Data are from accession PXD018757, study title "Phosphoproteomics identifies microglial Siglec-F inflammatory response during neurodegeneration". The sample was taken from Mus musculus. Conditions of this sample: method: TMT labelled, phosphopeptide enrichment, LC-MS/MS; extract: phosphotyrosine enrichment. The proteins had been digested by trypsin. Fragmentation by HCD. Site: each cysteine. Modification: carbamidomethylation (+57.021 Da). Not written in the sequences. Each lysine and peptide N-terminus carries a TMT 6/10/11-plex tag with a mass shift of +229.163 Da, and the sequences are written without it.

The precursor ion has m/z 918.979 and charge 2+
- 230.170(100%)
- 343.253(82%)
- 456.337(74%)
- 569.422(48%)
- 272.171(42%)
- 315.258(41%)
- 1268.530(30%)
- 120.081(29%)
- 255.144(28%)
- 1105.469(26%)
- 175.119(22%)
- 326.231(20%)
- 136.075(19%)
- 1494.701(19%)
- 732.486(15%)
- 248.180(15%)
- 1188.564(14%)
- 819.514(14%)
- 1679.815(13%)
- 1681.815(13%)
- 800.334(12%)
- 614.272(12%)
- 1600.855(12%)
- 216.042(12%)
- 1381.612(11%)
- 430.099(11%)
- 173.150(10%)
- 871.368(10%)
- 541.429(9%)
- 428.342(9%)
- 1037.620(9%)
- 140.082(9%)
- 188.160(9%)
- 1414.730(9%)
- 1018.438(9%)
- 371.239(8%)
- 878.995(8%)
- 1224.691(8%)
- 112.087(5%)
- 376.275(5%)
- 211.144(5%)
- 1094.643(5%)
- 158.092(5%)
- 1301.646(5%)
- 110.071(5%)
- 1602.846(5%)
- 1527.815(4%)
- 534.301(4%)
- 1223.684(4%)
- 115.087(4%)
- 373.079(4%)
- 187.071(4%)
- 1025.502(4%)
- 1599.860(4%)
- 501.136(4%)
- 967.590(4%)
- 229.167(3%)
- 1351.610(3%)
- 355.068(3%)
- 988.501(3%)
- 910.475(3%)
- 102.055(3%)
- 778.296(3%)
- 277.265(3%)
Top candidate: LLIYSFAGEY(ph)VPR (confidence 0.99)
Mods: phosphorylation on Y10 | Formula: C82[13C]4H131N17[15N]O24P | Calculated monoisotopic mass: 1835.9426 Da | Explained intensity: 78% | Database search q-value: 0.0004 | Source protein: Tyrosine-protein phosphatase non-receptor type substrate 1 (Sirpa, P97797) | Residues: 77-89 | Species: Mus musculus | Neutral mass: 1835.943 Da | Order not shown by the fragments: none
Assigned peaks:
intact tag 230.170
b1 343.253
b2 456.337
b3 569.422
y2 272.171
a1 315.258
y10 1268.530
F immonium 120.081
y2-NH3 255.144
y9 1105.469
y1 175.119
Y immonium 136.075
y12 1494.701
b4 732.486
b5 819.514
y6 800.334
y4 614.272
Y(ph) immonium 216.042
y11 1381.612
int GEY(ph) 430.099
y7 871.368
a3 541.429
a2 428.342
b7 1037.620
y8 1018.438
y3 371.239
R-NH3 immonium 112.087
b8 1094.643
y1-NH3 158.092
b9 1223.684
int EY(ph) 373.079
int GE 187.071
int AGEY(ph) 501.136
int EY(ph)-H2O 355.068
E immonium 102.055